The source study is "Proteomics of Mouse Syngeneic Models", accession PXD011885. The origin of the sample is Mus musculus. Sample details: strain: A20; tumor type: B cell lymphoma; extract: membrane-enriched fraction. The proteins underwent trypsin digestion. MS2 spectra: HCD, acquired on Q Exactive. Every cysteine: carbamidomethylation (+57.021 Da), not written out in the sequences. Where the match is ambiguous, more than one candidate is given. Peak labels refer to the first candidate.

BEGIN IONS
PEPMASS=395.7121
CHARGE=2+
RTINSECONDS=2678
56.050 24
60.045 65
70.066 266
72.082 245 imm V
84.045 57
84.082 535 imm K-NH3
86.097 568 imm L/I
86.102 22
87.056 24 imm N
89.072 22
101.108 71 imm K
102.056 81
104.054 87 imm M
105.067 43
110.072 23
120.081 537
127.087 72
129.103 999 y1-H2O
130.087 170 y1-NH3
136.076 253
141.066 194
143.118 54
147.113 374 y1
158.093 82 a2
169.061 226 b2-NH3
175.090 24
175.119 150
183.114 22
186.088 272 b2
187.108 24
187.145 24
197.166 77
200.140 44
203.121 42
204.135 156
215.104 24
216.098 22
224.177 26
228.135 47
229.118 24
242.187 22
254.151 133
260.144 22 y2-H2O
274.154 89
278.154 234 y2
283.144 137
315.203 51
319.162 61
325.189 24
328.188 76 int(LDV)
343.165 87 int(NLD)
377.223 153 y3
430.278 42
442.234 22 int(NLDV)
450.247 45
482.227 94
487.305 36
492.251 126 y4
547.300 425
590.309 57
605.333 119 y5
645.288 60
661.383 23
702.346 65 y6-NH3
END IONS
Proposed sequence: ANLDVMK
Certainty: confident, 99%
Molecular formula: C33H59N9O11S
Theoretical neutral mass: 789.4055 Da
Precursor mass error: +5.3 ppm
Backbone bonds with an ion: 5 of 6
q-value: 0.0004
Measured neutral mass: 789.410 Da
Stretches of unproven order: A1-N2